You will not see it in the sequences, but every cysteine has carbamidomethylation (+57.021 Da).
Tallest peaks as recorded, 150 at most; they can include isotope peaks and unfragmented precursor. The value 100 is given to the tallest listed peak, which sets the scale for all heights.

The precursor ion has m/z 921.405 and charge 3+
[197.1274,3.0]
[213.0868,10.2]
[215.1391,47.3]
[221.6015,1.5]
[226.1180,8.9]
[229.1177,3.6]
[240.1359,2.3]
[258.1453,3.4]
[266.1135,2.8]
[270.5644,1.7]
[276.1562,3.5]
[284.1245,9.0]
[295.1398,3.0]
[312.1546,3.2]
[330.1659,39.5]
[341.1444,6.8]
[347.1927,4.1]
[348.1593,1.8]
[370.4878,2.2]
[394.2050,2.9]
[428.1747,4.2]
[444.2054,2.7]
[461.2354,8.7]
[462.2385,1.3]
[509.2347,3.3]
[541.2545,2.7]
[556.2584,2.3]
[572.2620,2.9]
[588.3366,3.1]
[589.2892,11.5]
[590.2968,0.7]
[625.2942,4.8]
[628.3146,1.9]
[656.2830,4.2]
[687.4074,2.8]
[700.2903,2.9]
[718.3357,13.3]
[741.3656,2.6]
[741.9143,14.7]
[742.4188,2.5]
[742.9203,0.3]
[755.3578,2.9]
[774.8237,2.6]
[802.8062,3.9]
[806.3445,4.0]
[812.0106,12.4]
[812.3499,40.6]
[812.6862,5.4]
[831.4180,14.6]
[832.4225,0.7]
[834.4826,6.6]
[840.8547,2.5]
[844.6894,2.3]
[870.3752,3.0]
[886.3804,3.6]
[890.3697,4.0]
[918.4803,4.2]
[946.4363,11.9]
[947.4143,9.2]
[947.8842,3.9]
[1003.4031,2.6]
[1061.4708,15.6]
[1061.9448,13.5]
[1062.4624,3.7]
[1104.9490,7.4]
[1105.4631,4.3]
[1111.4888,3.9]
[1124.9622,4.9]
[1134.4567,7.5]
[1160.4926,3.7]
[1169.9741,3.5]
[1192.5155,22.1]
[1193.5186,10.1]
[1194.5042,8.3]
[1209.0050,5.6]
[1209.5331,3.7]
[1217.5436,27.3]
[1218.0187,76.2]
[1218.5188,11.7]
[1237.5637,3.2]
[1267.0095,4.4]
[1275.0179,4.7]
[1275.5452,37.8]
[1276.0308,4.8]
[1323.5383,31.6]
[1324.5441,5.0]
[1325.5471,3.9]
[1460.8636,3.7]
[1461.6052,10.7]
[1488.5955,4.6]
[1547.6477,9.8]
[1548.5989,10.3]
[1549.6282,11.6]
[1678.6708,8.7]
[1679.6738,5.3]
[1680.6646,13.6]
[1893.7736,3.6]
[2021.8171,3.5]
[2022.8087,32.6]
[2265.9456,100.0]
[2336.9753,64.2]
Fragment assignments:
y2 276.1562
y3 347.1927
y4 461.2354
y5 589.2892
y6 718.3357
y7 831.4180
y8 946.4363
y9 1061.4708
y10 1192.5155
y11 1323.5383
y13 1547.6477
y14 1678.6708
y17 2021.8171
b2 215.1391
b3 330.1659
b8 741.3656
y2-H2O 258.1453
y4-NH3 444.2054
y5-NH3 572.2620
b2-H2O 197.1274
b3-H2O 312.1546
int(PAG) 226.1180
int(DPA) 284.1245
int(DPAG) 341.1444
y4 isotope 462.2385
y5 isotope 590.2968
y7 isotope 832.4225
y10 isotope 1193.5186
y11 isotope 1324.5441
y11 2nd isotope 1325.5471
y14 isotope 1679.6738
Candidate sequences:
- TLDPAGSVEDVMSHMMDDLEQNAEK (99%)
PTMs: none; Chemical formula: C112H180N30O45S3; Calculated mass: 2761.1881 Da; Matched intensity: 31%; Cleavages seen: 15 of 24; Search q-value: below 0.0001; Source protein: AFG1 protein (SMACR_01124, A0A8S8ZM56)

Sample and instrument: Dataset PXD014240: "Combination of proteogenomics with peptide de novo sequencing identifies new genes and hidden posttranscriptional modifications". The origin of the sample is Sordaria macrospora. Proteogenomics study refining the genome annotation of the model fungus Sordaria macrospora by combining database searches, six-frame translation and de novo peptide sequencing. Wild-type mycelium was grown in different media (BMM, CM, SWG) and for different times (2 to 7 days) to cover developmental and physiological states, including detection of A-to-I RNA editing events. Experimental condition: strain: R19027 (wild type); genotype: wild type; genome: PRJNA391581; material: mycelium; time: 7 days; medium: BMM liquid medium; method: trypsin digestion, pH 8. For digestion, trypsin was used.